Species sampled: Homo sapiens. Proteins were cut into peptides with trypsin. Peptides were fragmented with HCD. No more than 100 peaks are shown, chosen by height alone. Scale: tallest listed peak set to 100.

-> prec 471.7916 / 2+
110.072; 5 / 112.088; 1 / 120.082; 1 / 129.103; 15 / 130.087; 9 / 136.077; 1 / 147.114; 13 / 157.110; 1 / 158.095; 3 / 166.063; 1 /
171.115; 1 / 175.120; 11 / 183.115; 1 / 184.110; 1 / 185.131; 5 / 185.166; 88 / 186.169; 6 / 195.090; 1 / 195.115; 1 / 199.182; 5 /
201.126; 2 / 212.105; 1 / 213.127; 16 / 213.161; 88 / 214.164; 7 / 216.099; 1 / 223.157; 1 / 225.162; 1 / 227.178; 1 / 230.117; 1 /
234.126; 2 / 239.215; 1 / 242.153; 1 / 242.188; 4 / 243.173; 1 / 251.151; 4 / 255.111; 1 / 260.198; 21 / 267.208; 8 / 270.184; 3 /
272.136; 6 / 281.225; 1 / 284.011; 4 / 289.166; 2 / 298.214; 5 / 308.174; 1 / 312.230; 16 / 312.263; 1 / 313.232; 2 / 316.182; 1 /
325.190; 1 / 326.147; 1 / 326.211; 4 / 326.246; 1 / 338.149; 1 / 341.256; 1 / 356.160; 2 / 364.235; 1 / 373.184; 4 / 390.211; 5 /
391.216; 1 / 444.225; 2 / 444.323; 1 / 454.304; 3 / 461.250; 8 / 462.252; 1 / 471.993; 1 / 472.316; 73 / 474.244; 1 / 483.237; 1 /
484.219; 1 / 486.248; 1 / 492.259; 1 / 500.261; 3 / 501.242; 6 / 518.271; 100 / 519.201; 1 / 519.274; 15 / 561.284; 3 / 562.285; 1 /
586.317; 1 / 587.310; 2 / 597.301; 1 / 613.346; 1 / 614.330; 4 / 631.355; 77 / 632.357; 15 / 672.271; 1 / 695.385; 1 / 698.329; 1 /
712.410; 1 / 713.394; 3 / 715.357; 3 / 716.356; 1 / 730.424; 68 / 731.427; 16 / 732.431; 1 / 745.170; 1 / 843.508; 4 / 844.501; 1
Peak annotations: 175.12 -> y1 +R | 289.17 -> y2 +N | 390.21 -> y3 +T | 461.25 -> y4 +A | 518.27 -> y5 +G | 631.36 -> y6 +I | 316.18 -> y6^2 | 730.42 -> y7 +V | 843.51 -> y8 +L | 213.16 -> b2 +VL | 312.23 -> b3 +V | 157.11 -> y1-H2O | 158.10 -> y1-NH3 | 272.14 -> y2-NH3 | 373.18 -> y3-NH3 | 444.23 -> y4-NH3 | 500.26 -> y5-H2O | 501.24 -> y5-NH3 | 613.35 -> y6-H2O | 614.33 -> y6-NH3 | 712.41 -> y7-H2O | 713.39 -> y7-NH3 | 185.17 -> a2 | 171.12 -> int(IG) | 216.10 -> int(TN) | 242.15 -> int(IGA) | 270.18 -> int(VIG) | 326.25 -> int(LVI) | 112.09 -> imm R-NH3 | 186.17 -> a2 iso1 | 214.16 -> b2 iso1 | 313.23 -> b3 iso1 | 391.22 -> y3 iso1 | 462.25 -> y4 iso1 | 519.27 -> y5 iso1 | 632.36 -> y6 iso1 | 731.43 -> y7 iso1 | 732.43 -> y7 iso2
Possible identities:
  VLVIGATNR - firm
Elemental formula: C41H75N13O12
Precursor error: +3.0 ppm
Observed mass: 941.569 Da
Order taken from the database: none